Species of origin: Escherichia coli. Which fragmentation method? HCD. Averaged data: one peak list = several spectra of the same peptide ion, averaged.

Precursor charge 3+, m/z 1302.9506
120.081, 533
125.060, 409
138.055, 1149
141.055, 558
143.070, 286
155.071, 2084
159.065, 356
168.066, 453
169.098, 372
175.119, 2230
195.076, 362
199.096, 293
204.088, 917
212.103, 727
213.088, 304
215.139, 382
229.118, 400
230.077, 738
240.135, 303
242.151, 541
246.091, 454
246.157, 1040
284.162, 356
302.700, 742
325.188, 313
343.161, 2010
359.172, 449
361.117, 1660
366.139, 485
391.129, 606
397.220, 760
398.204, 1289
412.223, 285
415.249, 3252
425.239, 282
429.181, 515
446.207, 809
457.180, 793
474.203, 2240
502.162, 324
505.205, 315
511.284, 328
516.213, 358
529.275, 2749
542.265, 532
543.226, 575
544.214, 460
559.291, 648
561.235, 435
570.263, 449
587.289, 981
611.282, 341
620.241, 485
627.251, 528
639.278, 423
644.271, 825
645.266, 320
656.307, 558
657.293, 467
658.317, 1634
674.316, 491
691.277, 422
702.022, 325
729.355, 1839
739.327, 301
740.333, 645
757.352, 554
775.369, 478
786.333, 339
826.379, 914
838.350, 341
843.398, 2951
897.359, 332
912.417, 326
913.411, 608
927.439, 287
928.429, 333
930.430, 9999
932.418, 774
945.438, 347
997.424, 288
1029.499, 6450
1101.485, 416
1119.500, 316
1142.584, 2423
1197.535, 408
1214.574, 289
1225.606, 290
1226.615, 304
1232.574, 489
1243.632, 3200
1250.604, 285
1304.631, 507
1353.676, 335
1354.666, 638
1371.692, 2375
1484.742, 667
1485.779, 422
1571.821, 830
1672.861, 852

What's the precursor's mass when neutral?
Neutral mass: 3905.830 Da; formula: (m/z − 1.00728) × 3.

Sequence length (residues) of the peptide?
It contains 36 residues.

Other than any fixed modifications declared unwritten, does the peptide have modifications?
Yes, it carries oxidation on M16.

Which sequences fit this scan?
IDNMLSTSTSSLATQM(+15.99)QDFFTSLQTLVSNAEDPAAR [99%]

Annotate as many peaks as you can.
Imm-F = 120.081; int PA = 169.098; y1 = 175.119; int DP = 213.088; int TL = 215.139; b2 = 229.118; int DN = 230.077; int PAA = 240.135; int LQ = 242.151; int NM = 246.091; y2 = 246.157; b3 = 343.161; int NML = 359.172; int DNM = 361.117; int M(+15.99)QD = 391.129; y4-NH3 = 397.220; a4 = 446.207; b4-NH3 = 457.180; b4 = 474.203; int TQM(+15.99)Q = 505.205; y5 = 529.275; a5 = 559.291; b5-NH3 = 570.263; b5 = 587.289; b6-H2O = 656.307; b6-NH3 = 657.293; y6 = 658.317; b6 = 674.316; y7 = 729.355; b7-H2O = 757.352; b7 = 775.369; y8-NH3 = 826.379; y8 = 843.398; y9-H2O = 912.417; y9-NH3 = 913.411; y9 = 930.430; b9-H2O = 945.438; y10 = 1029.499; b11-H2O = 1119.500; y11 = 1142.584; y12-NH3 = 1226.615; y12 = 1243.632; b12 = 1250.604; y13-H2O = 1353.676; y13-NH3 = 1354.666; y13 = 1371.692; y15 = 1571.821; y16 = 1672.861

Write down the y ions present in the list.
y1, y2, y5, y6, y7, y8, y9, y10, y11, y12, y13, y15 and y16.

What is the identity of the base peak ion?
The annotation at m/z 930.430 is y9, which stands for the last 9 residues (SNAEDPAAR), charge 1+.

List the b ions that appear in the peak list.
b2, b3, b4, b5, b6, b7 and b12.